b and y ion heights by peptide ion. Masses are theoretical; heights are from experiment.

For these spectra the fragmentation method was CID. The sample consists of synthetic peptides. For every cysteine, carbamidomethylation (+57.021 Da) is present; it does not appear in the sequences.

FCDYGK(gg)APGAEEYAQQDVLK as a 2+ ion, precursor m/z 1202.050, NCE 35
423.133 (2) "b3"
586.197 (3) "b4"
602.351 (2) "y5"
643.218 (2) "b5"
730.409 (3) "y6"
759.875 (1) "y14++"
801.446 (5) "y7"
880.944 (1) "y15++"
885.356 (18) "b6"
909.455 (3) "y16++"
956.393 (42) "b7"
964.510 (5) "y8"
990.987 (10) "y17++"
1048.500 (3) "y18++"
1053.446 (1) "b8"
1072.455 (1) "b18++"
1093.552 (6) "y9"
1181.504 (4) "b10"
1222.595 (6) "y10"
1293.632 (2) "y11"
1310.547 (3) "b11"
1350.654 (7) "y12"
1439.590 (3) "b12"
1447.706 (100) "y13"
1518.743 (35) "y14"
1602.653 (4) "b13"
1673.690 (3) "b14"
1760.881 (2) "y15"
1801.749 (1) "b15"
1817.903 (4) "y16"
1929.807 (1) "b16"

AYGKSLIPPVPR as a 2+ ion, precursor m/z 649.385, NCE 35
272.172 (4) "y2"
420.224 (4) "b4"
468.293 (2) "y4"
503.824 (3) "y9++"
507.256 (4) "b5"
532.335 (6) "y10++"
565.346 (100) "y5"
613.866 (2) "y11++"
620.340 (13) "b6"
678.430 (17) "y6"
733.424 (58) "b7"
791.514 (11) "y7"
830.477 (1) "b8"
878.546 (29) "y8"
1026.598 (5) "b10"
1063.662 (2) "y10"

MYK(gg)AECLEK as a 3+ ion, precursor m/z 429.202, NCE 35
147.113 (3) "y1"
269.128 (6) "b3++"
275.139 (4) "y4++"
276.155 (5) "y2"
295.111 (10) "b2"
304.647 (7) "b4++"
339.660 (2) "y5++"
369.168 (9) "b5++"
375.179 (6) "y6++"
389.239 (11) "y3"
449.183 (5) "b6++"
496.247 (55) "y7++"
505.725 (6) "b7++"
537.249 (4) "b3"
549.270 (32) "y4"
570.247 (5) "b8++"
577.779 (100) "y8++"
608.286 (3) "b4"
678.313 (9) "y5"
737.329 (2) "b5"
749.350 (6) "y6"

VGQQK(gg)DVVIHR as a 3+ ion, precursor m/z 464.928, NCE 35
156.593 (1) "y2++"
157.097 (5) "b2"
175.119 (8) "y1"
213.135 (8) "y3++"
262.669 (15) "y4++"
285.156 (9) "b3"
312.178 (61) "y2"
328.180 (2) "b5++"
369.716 (7) "y6++"
385.693 (12) "b6++"
413.214 (23) "b4"
425.262 (100) "y3"
435.227 (25) "b7++"
484.762 (10) "b8++"
490.785 (12) "y7++"
524.330 (88) "y4"
541.304 (4) "b9++"
554.815 (9) "y8++"
609.833 (35) "b10++"
618.844 (13) "y9++"
623.399 (11) "y5"
647.355 (57) "y10++"
655.352 (6) "b5"
738.426 (7) "y6"
770.379 (21) "b6"
869.448 (13) "b7"
968.516 (4) "b8"

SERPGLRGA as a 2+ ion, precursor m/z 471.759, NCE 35
147.076 (2) "y2"
217.082 (10) "b2"
285.672 (11) "y6++"
303.178 (3) "y3"
320.674 (2) "b6++"
363.722 (86) "y7++"
373.183 (39) "b3"
398.725 (42) "b7++"
416.262 (2) "y4"
427.236 (19) "b8++"
428.243 (6) "y8++"
527.257 (2) "b5"
570.336 (100) "y6"
640.341 (12) "b6"

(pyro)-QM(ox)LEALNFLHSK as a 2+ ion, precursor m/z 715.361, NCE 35
234.145 (13) "y2"
259.075 (19) "b2"
371.204 (30) "y3"
372.159 (44) "b3"
373.203 (7) "y6++"
429.745 (3) "y7++"
465.264 (6) "y8++"
484.288 (31) "y4"
501.201 (38) "b4"
529.785 (7) "y9++"
572.238 (58) "b5"
586.327 (28) "y10++"
598.792 (6) "b10++"
631.356 (40) "y5"
642.308 (8) "b11++"
659.845 (12) "y11++"
685.323 (25) "b6"
745.399 (100) "y6"
799.365 (7) "b7"
858.483 (73) "y7"
929.520 (86) "y8"
946.434 (57) "b8"
1058.563 (21) "y9"
1059.518 (12) "b9"
1171.647 (6) "y10"
1196.577 (36) "b10"
1283.609 (9) "b11"

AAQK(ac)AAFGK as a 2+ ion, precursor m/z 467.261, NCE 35
143.081 (4) "b2"
147.113 (2) "y1"
204.134 (17) "y2"
271.140 (5) "b3"
351.203 (37) "y3"
396.224 (100) "y7++"
422.240 (23) "y4"
431.743 (18) "y8++"
441.246 (19) "b4"
493.277 (34) "y5"
512.283 (14) "b5"
583.320 (24) "b6"
663.382 (39) "y6"
730.388 (22) "b7"
787.410 (6) "b8"
791.441 (21) "y7"

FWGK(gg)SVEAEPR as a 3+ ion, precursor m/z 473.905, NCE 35
175.119 (13) "y1"
201.111 (5) "y3++"
236.629 (3) "y4++"
272.172 (100) "y2"
301.151 (7) "y5++"
317.161 (4) "b4++"
334.155 (31) "b2"
350.685 (10) "y6++"
360.677 (5) "b5++"
391.176 (3) "b3"
394.201 (9) "y7++"
401.214 (45) "y3"
410.211 (55) "b6++"
510.251 (15) "b8++"
515.270 (8) "y8++"
543.781 (79) "y9++"
574.772 (16) "b9++"
601.294 (95) "y5"
623.299 (1) "b10++"
633.314 (24) "b4"
636.820 (12) "y10++"
700.362 (4) "y6"
720.346 (7) "b5"
787.394 (3) "y7"
819.415 (17) "b6"
948.457 (2) "b7"

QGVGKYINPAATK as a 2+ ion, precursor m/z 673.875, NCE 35
248.160 (14) "y2"
285.156 (16) "b3"
301.169 (3) "y6++"
319.198 (10) "y3"
342.177 (7) "b4"
357.711 (2) "y7++"
373.713 (7) "b7++"
390.235 (2) "y4"
439.243 (3) "y8++"
470.272 (19) "b5"
479.261 (2) "b9++"
487.287 (38) "y5"
514.780 (3) "b10++"
531.801 (17) "y10++"
550.298 (16) "b11++"
581.335 (24) "y11++"
600.822 (81) "b12++"
601.330 (50) "y6"
609.846 (38) "y12++"
714.414 (31) "y7"
746.420 (17) "b7"
860.462 (17) "b8"
877.478 (100) "y8"
957.515 (3) "b9"
1005.573 (10) "y9"
1028.552 (7) "b10"
1062.594 (22) "y10"
1099.589 (14) "b11"
1200.637 (16) "b12"

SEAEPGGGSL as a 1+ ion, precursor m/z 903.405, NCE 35
390.198 (1) "y5"
487.251 (100) "y6"
571.236 (3) "b6"
616.294 (9) "y7"
628.257 (7) "b7"
685.279 (15) "b8"
687.331 (10) "y8"
772.311 (27) "b9"

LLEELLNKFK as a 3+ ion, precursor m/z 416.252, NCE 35
147.113 (4) "y1"
147.594 (3) "y2++"
227.175 (38) "b2"
268.663 (13) "y4++"
294.181 (64) "y2"
325.205 (14) "y5++"
356.218 (20) "b3"
381.747 (8) "y6++"
422.276 (1) "y3"
446.269 (3) "y7++"
477.287 (5) "b8++"
485.261 (21) "b4"
510.790 (100) "y8++"
536.319 (98) "y4"
567.332 (79) "y9++"
598.345 (58) "b5"
649.403 (17) "y5"
711.429 (11) "b6"
762.487 (4) "y6"
891.530 (2) "y7"

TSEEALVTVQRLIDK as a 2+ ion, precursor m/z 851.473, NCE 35
262.140 (11) "y2"
375.224 (11) "y3"
447.172 (6) "b4"
488.308 (6) "y4"
518.209 (12) "b5"
536.330 (3) "y9++"
592.872 (7) "y10++"
607.822 (11) "b11++"
628.390 (16) "y11++"
631.293 (18) "b6"
644.409 (18) "y5"
664.364 (6) "b12++"
692.912 (18) "y12++"
720.906 (3) "b13++"
730.362 (18) "b7"
757.433 (18) "y13++"
772.468 (30) "y6"
778.420 (2) "b14++"
800.949 (6) "y14++"
831.409 (8) "b8"
871.536 (23) "y7"
930.478 (2) "b9"
972.584 (100) "y8"
1071.652 (50) "y9"
1184.736 (29) "y10"
1214.638 (14) "b11"
1255.773 (11) "y11"
1327.722 (19) "b12"
1384.816 (4) "y12"
1440.806 (39) "b13"
1513.858 (2) "y13"
1555.833 (20) "b14"

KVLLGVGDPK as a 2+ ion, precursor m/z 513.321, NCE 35
244.166 (54) "y2"
454.339 (2) "b4"
572.304 (3) "y6"
610.429 (2) "b6"
685.388 (2) "y7"
782.477 (100) "b8"
798.472 (5) "y8"
897.540 (5) "y9"